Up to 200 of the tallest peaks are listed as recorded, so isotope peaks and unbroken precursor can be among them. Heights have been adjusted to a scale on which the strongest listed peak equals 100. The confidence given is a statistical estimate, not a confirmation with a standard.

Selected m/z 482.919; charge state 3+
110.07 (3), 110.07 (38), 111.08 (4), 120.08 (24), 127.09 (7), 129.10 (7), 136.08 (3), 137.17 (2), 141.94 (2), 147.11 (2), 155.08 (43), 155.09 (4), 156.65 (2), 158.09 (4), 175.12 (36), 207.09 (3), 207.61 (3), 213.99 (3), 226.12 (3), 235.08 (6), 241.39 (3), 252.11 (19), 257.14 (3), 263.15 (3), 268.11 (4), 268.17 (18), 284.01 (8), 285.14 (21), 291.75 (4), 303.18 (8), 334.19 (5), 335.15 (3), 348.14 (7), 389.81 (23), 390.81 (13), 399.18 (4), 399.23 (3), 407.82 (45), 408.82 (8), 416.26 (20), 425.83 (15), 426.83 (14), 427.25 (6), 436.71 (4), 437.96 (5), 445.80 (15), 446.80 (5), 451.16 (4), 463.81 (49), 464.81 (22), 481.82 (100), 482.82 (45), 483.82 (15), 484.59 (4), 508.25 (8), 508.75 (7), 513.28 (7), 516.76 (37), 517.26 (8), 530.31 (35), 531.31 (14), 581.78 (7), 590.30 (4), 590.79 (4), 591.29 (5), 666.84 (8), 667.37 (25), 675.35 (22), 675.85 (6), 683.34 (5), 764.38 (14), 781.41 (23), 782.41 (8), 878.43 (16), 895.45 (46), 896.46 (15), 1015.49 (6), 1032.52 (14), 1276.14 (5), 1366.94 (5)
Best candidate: PGLFHNNHNLQR (confidence 99%)
Bond coverage: 11 of 11; Protein match: Leucine-rich repeat-containing protein 15 (LRRC15, Q8TF66); Position in protein: 238-249; Species: Homo sapiens; Order not shown by the fragments: none
Peak identities: {"110.07": "imm(H)", "111.08": "imm(H) 13C", "120.08": "imm(F)", "127.09": "a2", "155.08": "b2", "158.09": "y1-NH3", "175.12": "y1", "252.11": "internal-HN", "257.14": "y4-NH3++", "268.17": "b3", "285.14": "internal-FH", "303.18": "y2", "334.19": "y5++", "399.18": "internal-FHN", "416.26": "y3", "508.25": "y8-NH3++", "508.75": "y8-NH3++ 13C", "513.28": "y4-NH3", "516.76": "y8++", "517.26": "y8++ 13C", "530.31": "y4", "581.78": "y9-NH3++", "590.30": "y9++", "666.84": "y11-NH3++", "667.37": "y5", "675.35": "y11++", "675.85": "y11++ 13C", "764.38": "y6-NH3", "781.41": "y6", "782.41": "y6 13C", "878.43": "y7-NH3", "895.45": "y7", "896.46": "y7 13C", "1015.49": "y8-NH3", "1032.52": "y8"}

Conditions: Organism(s): Homo sapiens. Fragmentation was carried out by HCD.